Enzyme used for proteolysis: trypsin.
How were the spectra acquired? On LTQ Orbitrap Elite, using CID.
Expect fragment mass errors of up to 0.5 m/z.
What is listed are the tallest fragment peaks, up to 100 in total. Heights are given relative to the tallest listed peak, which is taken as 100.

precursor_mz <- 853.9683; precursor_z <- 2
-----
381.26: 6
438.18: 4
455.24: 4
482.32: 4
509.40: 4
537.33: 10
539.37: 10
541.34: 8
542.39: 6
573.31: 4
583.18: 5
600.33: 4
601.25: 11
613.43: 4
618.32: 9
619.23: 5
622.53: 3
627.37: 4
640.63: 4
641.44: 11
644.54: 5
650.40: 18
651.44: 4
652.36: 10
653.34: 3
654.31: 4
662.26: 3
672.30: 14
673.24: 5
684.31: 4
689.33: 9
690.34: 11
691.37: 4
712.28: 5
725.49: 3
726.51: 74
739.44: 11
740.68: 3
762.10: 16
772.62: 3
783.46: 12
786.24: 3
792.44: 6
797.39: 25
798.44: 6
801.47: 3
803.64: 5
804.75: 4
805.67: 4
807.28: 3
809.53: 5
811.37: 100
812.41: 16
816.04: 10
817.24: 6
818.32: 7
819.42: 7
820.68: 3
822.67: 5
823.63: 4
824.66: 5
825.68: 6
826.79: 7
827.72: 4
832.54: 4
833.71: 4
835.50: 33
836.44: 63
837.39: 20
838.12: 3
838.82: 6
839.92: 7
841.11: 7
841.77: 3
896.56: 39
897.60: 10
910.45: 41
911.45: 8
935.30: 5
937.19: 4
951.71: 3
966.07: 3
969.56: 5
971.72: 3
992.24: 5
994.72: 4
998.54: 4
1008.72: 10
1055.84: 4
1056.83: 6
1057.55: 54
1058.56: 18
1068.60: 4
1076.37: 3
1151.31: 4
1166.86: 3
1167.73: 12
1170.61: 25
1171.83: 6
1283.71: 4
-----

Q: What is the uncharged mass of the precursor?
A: Mass (neutral) 1705.922 Da, computed as (m/z − 1.00728) × 2.

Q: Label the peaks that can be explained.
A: 811.37 [y7], 910.45 [y8 +V], 1057.55 [y9 +F], 1170.61 [y10 +L], 1283.71 [y11 +L], 726.51 [y13++ +PA], 762.10 [y14++ +A], 537.33 [b6], 650.40 [b7 +L], 797.39 [b8 +F], 896.56 [b9 +V], 509.40 [a6], 651.44 [b7 iso1], 798.44 [b8 iso1], 812.41 [y7 iso1], 897.60 [b9 iso1], 911.45 [y8 iso1], 1058.56 [y9 iso1]

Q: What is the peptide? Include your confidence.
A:
1) AIAPALLFVPAM(+15.99)SAYR | almost certain, 99%

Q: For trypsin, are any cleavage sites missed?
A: No site was missed.

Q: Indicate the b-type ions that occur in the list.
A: b6, b7, b8 and b9.

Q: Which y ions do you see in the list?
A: y7, y8, y9, y10, y11, y13 and y14.

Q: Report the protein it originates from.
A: Stage V sporulation protein B (spoVB, A0AAX3H1H7), residues 130 to 145; it is shared, with other genes numbering 2.